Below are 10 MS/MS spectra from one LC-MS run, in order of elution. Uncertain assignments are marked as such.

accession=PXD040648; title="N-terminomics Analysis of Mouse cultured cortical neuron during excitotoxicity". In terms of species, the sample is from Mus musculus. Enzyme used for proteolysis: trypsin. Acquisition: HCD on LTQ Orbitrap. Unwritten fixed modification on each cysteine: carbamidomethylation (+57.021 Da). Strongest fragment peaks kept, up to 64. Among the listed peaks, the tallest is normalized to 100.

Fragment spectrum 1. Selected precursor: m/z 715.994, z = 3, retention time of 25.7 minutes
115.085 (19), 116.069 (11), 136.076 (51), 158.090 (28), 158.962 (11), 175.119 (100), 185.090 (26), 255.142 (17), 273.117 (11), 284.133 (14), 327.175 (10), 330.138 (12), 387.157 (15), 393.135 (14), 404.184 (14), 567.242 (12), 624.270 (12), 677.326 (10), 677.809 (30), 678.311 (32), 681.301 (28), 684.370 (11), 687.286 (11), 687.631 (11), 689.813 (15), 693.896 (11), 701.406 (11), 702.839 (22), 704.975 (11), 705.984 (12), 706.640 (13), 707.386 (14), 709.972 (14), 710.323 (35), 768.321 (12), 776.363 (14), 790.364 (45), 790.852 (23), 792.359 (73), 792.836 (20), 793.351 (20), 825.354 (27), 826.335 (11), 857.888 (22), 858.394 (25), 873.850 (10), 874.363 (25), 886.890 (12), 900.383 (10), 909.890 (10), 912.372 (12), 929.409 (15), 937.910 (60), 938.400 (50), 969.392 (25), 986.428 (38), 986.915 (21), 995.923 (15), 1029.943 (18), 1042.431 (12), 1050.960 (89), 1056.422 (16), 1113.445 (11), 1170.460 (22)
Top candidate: SR[+28.0313]GAYGGDR[+28.0313]GGSGSGSGGYGGDR
Certainty: 85%
Monoisotopic mass: 2144.9584 Da
Peak labels:
imm Y: 136.076
y1-NH3: 158.090
y1: 175.119
b2-NH3: 255.142
y2-NH3: 273.117
y5 2+: 284.133
y3-NH3: 330.138
y4-NH3: 387.157
int YGGD: 393.135
y4: 404.184
y5: 567.242
y6: 624.270
b7: 677.326
y15 2+: 677.809
y15 2+ isotope: 678.311
y7: 681.301
b15 2+: 689.813
p-H2O 3+: 709.972
p-NH3 3+: 710.323
y8: 768.321
b18 2+: 790.364
b8: 792.359
y9: 825.354
y20-H2O 2+: 900.383
y10: 912.372
y21-NH3 2+: 929.409
y21 2+: 937.910
y11: 969.392
b22 2+: 986.428
y22 2+: 1029.943
y12: 1056.422
y13: 1113.445
y14: 1170.460

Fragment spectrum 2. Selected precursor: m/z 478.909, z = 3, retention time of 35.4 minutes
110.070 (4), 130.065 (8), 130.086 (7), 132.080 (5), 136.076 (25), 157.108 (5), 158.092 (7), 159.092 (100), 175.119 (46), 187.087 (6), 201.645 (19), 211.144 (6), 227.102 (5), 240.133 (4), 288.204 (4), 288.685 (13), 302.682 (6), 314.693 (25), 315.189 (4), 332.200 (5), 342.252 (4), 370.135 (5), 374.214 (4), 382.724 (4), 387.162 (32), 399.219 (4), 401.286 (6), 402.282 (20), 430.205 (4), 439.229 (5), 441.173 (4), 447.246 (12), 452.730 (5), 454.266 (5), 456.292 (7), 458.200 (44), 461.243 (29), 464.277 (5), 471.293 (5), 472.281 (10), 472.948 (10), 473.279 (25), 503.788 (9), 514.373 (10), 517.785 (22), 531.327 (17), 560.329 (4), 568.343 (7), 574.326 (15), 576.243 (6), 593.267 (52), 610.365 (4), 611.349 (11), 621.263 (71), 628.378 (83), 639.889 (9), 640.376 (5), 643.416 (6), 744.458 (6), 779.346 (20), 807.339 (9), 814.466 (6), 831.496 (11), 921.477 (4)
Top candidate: RDDAYWPEAK[+28.0313]R
Certainty: 90%
Monoisotopic mass: 1433.7052 Da
Peak labels:
imm Y: 136.076
y1-H2O: 157.108
y1-NH3: 158.092
imm W: 159.092
y1: 175.119
y3 2+: 201.645
int PE: 227.102
y5 2+: 314.693
b3-NH3: 370.135
b3: 387.162
y6-NH3 2+: 399.219
y3: 402.282
a4: 430.205
b4-NH3: 441.173
int PEAK[+28.0313]: 454.266
b4: 458.200
y4: 531.327
int YWPE: 576.243
a5: 593.267
y5-H2O: 610.365
y5-NH3: 611.349
b5: 621.263
y5: 628.378
a6: 779.346
b6: 807.339

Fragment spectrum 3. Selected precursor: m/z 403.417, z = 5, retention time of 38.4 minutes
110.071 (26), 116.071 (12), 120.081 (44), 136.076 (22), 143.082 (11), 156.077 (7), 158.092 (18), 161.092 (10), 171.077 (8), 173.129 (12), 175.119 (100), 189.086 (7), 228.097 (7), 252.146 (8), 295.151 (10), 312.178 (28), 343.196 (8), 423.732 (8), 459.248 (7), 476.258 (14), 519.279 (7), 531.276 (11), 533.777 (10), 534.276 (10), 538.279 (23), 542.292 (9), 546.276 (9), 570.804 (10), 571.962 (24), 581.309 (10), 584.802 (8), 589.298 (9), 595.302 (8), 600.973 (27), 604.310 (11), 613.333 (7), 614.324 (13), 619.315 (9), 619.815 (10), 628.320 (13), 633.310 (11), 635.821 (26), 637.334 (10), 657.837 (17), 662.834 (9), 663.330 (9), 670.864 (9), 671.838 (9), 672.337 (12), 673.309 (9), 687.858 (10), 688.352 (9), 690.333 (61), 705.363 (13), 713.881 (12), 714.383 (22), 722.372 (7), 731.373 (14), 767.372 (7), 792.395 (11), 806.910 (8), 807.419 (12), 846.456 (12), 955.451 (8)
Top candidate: [+28.0313]-ALSTGEK[+28.0313]GFGYK[+28.0313]GSSFHR
Certainty: 90%
Monoisotopic mass: 2012.0480 Da
Peak labels:
imm H: 110.071
imm F: 120.081
imm Y: 136.076
y1-NH3: 158.092
int ST-CO: 161.092
int ST-H2O: 171.077
y1: 175.119
int ST: 189.086
y2-NH3: 295.151
y2: 312.178
int GEK[+28.0313]: 343.196
y7 2+: 423.732
y3: 459.248
y12 3+: 476.258
y9 2+: 533.777
y9 2+ isotope: 534.276
y14 3+: 538.279
y4: 546.276
y15 3+: 571.962
y16 3+: 600.973
y5: 633.310
y11 2+: 635.821
y6-NH3: 673.309
y6: 690.333
y12-NH3 2+: 705.363
y12 2+: 713.881
y14 2+: 806.910
y7: 846.456

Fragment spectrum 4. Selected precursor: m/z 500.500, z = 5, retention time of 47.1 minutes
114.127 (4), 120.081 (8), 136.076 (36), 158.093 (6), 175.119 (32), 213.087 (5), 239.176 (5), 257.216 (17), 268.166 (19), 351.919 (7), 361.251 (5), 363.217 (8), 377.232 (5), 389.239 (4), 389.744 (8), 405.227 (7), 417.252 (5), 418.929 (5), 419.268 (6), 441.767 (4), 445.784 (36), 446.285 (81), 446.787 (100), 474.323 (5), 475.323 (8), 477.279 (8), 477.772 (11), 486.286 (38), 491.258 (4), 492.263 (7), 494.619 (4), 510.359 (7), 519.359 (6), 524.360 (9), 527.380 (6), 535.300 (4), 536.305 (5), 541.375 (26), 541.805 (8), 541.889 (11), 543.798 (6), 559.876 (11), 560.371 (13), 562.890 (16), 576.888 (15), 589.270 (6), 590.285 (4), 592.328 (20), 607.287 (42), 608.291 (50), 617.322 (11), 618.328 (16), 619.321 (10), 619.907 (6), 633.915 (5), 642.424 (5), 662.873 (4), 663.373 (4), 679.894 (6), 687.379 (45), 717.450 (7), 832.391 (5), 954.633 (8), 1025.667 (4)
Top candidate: [+28.0313]-VK[+28.0313]IVTVK[+28.0313]TQAYPDQK[+28.0313]PGTSGLR
Certainty: 40%
Peak labels:
imm Y: 136.076
y1-NH3: 158.093
y1: 175.119
b9 3+: 361.251
y9-H2O 2+: 477.279
y9-NH3 2+: 477.772
y9 2+: 486.286
b9 2+: 541.375
y10 2+: 543.798
b10 2+: 576.888
y11 2+: 592.328
y7: 687.379

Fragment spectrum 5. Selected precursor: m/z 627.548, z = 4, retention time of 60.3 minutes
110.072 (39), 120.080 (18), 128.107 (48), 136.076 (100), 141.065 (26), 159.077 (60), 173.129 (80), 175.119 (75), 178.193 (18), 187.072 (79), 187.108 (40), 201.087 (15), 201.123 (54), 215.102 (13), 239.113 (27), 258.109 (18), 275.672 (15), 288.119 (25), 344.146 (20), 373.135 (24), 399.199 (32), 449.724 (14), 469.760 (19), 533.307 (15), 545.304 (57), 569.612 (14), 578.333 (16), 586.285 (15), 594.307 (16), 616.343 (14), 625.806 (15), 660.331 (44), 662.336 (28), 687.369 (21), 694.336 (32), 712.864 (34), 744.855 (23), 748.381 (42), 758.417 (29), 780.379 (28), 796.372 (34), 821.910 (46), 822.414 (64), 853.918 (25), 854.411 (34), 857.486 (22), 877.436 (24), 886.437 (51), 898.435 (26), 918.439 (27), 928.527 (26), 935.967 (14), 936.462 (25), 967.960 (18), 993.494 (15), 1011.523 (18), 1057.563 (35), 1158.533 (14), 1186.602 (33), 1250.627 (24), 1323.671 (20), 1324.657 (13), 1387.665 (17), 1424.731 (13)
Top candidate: not identified

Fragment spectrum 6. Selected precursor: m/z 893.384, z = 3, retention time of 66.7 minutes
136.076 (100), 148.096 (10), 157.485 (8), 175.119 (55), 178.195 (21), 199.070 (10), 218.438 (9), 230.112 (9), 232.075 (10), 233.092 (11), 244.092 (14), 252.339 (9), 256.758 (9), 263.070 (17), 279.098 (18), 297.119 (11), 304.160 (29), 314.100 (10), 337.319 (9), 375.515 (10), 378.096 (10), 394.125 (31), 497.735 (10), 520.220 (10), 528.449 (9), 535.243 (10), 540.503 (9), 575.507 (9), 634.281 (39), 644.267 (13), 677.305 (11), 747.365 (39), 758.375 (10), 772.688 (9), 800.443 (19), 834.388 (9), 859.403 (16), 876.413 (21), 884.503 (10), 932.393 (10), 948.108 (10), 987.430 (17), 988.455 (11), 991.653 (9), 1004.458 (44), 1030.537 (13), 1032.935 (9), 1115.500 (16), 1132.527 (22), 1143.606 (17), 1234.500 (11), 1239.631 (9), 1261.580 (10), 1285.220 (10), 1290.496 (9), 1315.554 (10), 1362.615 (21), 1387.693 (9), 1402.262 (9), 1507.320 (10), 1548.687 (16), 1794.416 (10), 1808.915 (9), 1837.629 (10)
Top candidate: none found

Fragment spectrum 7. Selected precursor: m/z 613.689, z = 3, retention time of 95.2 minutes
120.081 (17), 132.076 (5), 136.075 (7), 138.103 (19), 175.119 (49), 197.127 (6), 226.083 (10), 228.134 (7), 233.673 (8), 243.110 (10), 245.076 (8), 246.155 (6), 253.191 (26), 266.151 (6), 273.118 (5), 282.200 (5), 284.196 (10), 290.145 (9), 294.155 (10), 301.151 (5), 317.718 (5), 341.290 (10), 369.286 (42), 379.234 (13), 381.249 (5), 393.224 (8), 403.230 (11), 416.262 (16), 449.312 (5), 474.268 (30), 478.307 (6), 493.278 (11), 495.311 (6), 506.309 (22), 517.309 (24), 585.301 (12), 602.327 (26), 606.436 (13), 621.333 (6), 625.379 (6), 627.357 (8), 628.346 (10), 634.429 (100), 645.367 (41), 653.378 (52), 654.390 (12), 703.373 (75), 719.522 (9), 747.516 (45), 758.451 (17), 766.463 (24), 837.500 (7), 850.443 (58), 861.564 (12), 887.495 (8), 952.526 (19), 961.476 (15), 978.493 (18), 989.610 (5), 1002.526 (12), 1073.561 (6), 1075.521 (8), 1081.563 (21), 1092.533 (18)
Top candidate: LK[+28.0313]VPPAINQFTQALDR
Certainty: 85%
Monoisotopic mass: 1838.0414 Da
Peak labels:
imm F: 120.081
y1: 175.119
int VP: 197.127
int IN: 228.134
b4 2+: 233.673
int NQ: 243.110
b2-NH3: 253.191
int PPA: 266.151
y2-NH3: 273.118
b5 2+: 282.200
y2: 290.145
int TQA: 301.151
b6 2+: 317.718
a3: 341.290
b3: 369.286
int PPAI: 379.234
y3: 403.230
b4-NH3: 449.312
y4: 474.268
int PPAIN: 493.278
b9 2+: 495.311
y5-NH3: 585.301
y5: 602.327
a6: 606.436
int PPAINQ: 621.333
b6: 634.429
y6: 703.373
a7: 719.522
b7: 747.516
y7: 850.443
b8: 861.564
y8-NH3: 961.476
y8: 978.493
b9: 989.610
y9-NH3: 1075.521

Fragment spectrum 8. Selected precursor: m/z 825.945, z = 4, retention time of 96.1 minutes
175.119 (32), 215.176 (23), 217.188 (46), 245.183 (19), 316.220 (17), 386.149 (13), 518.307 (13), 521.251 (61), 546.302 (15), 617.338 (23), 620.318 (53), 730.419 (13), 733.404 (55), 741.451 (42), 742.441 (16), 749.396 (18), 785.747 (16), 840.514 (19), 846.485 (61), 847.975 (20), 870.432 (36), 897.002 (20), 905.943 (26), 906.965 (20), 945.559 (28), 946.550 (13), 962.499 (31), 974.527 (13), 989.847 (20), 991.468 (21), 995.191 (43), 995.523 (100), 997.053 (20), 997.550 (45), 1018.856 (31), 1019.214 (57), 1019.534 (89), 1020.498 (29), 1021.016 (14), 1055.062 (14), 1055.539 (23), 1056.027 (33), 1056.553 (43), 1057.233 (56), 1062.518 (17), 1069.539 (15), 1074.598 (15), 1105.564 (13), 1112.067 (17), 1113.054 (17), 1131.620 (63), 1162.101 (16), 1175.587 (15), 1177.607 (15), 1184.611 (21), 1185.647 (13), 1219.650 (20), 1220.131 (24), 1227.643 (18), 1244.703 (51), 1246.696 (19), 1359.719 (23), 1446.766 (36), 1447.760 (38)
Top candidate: [+32.0564]-TIAPCQK[+32.0564]AMQDAEVSK[+32.0564]SDIGEVILVGGMTR
Certainty: 90%
Monoisotopic mass: 3299.7681 Da
Peak labels:
y1: 175.119
int PCQ: 386.149
y5: 521.251
int PCQK[+32.0564]: 546.302
int PCQK[+32.0564]A: 617.338
y6: 620.318
y7: 733.404
y8: 846.485
y17 2+: 897.002
y9: 945.559
y27 3+: 995.191
y27 3+ isotope: 995.523
y19 2+: 997.053
y19 2+ isotope: 997.550
y28 3+: 1018.856
y29 3+: 1056.553
y10: 1074.598
y11: 1131.620
y22-NH3 2+: 1175.587
y12: 1244.703
y13: 1359.719
y14: 1446.766
y14 isotope: 1447.760

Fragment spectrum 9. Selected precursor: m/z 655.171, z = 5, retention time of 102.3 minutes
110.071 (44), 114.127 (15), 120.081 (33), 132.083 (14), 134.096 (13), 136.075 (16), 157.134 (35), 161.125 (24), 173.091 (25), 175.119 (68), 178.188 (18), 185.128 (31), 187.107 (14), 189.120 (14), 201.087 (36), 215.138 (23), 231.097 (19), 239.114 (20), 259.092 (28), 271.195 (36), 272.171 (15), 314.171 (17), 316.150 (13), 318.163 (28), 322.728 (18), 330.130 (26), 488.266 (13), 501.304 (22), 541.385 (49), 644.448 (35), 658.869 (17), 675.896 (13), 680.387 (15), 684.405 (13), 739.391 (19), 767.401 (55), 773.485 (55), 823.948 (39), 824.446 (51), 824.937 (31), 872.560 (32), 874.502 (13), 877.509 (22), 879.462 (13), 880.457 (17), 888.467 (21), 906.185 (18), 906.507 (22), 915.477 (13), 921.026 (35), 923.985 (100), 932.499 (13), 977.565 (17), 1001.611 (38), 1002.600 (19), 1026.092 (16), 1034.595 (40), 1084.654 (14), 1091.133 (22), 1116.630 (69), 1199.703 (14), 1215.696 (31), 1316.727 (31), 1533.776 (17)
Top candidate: LAEELPSLTHLNLSGNNLK[+28.0313]DISTLEPLK[+28.0313]R
Certainty: 35%
Peak labels:
imm H: 110.071
a2: 157.134
y1: 175.119
b2: 185.128
y4 2+: 271.195
b3: 314.171
int DIS: 316.150
int AEE: 330.130
y4: 541.385
y15 2+: 877.509
y24 3+: 906.185
y16 2+: 921.026
y17 2+: 977.565
y18-NH3 2+: 1026.092
y18 2+: 1034.595
y19 2+: 1091.133
y10: 1199.703

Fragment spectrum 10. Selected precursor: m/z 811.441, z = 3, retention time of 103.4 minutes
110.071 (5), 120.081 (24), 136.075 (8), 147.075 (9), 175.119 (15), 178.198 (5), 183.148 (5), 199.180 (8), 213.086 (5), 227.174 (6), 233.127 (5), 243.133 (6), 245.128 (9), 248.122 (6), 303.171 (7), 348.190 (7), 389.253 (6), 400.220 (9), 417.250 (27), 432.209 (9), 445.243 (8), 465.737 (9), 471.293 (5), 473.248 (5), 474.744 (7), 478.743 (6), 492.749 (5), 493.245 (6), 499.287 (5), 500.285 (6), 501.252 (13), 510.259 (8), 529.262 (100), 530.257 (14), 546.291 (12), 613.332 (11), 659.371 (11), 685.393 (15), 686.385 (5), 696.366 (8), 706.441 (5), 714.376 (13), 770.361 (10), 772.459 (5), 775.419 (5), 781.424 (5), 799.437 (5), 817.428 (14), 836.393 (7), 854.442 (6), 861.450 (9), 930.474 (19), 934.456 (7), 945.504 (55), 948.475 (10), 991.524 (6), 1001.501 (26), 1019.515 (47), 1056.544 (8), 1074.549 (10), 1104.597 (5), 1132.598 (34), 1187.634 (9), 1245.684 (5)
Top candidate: GADK[+28.0313]VNTFSALLLEPYK[+28.0313]PPSTQ
Certainty: 85%
Monoisotopic mass: 2431.2999 Da
Peak labels:
imm F: 120.081
imm Y: 136.075
y1: 147.075
int LL-CO: 199.180
int LL: 227.174
int LE: 243.133
y2: 248.122
b4: 400.220
int PYK[+28.0313]: 417.250
y4: 432.209
b9-H2O 2+: 465.737
a5: 471.293
y8 2+: 473.248
b9 2+: 474.744
b5: 499.287
b10-H2O 2+: 501.252
b10 2+: 510.259
y5: 529.262
int EPYK[+28.0313]: 546.291
b6: 613.332
y6: 685.393
a7: 686.385
b7-H2O: 696.366
b7: 714.376
b8: 861.450
b9-H2O: 930.474
y8: 945.504
b9: 948.475
a10: 991.524
b10-H2O: 1001.501
b10: 1019.515
y9-H2O: 1056.544
y9: 1074.549
a11: 1104.597
b11: 1132.598
y10: 1187.634
b12: 1245.684